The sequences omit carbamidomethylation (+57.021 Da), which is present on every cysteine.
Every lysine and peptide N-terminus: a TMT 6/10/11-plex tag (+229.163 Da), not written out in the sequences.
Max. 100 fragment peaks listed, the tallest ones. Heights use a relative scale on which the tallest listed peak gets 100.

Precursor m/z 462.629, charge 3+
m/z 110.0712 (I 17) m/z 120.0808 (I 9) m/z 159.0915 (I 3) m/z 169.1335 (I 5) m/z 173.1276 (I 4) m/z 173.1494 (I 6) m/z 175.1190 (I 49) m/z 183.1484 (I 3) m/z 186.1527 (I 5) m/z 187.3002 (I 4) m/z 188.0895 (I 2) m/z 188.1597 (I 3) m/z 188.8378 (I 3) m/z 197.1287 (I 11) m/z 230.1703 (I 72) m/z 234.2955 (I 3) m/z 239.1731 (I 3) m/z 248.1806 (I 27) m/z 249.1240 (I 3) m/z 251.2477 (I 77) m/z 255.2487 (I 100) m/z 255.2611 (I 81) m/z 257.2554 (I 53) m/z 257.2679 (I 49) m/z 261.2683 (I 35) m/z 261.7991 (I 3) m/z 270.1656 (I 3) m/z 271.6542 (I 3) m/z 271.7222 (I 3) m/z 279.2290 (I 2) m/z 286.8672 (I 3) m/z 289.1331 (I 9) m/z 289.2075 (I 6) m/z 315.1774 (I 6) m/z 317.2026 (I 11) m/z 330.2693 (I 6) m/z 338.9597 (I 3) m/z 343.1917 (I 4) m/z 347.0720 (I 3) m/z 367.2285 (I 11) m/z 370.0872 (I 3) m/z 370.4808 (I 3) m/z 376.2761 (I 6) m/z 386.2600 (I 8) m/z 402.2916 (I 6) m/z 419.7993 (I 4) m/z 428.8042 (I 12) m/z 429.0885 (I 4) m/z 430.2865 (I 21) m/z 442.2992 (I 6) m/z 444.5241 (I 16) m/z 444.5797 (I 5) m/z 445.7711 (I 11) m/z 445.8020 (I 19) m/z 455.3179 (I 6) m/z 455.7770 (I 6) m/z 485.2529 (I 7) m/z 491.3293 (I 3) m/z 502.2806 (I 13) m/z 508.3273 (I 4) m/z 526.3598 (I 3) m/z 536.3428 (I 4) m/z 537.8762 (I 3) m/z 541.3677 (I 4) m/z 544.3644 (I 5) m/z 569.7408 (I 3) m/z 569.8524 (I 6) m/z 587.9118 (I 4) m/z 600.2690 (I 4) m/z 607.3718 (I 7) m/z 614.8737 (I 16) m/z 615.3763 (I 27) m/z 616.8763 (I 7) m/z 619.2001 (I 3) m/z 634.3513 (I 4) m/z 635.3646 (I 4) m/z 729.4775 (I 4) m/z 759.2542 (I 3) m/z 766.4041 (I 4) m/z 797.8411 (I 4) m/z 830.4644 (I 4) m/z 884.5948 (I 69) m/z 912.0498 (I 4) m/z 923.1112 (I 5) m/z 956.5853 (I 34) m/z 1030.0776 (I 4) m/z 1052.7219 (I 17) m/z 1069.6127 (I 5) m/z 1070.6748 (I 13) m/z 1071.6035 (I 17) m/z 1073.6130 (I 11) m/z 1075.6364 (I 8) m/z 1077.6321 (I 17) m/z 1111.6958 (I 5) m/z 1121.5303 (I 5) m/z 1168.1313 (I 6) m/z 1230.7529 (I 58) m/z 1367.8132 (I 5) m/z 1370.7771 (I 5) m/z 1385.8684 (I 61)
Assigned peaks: 230.1703 -> cleaved tag, 884.5948 -> b4, 1385.8684 -> p, 175.1190 -> y1, 956.5853 -> y6, 430.2865 -> b2, 502.2806 -> y4, 317.2026 -> b1, 289.1331 -> y2-NH3, 485.2529 -> y4-NH3, 289.2075 -> a1, 402.2916 -> a2, 491.3293 -> b5²⁺
Matches:
1. SLPKPVMR, probability 0.90
PTMs: only the fixed ones
Calculated mass: 1384.8630 Da
Explained intensity: 27%
Protein: Cytochrome c oxidase subunit 6C (A0A3Q2DUV9)
Measured neutral mass: 1384.865 Da
Residues whose order the peaks leave open: P3-K4, V6-M7

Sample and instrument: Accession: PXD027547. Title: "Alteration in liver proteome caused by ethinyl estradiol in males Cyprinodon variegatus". The biological material was derived from Cyprinodon variegatus. Conditions of this sample: run type: fraction series; material: liver; sex: male; TMT mix: 5 ethinyl estradiol 100 ng/L pools and 5 solvent control (DMSO) pools; time: 7 days exposure. The digestion used trypsin. Measured on LTQ Orbitrap Elite.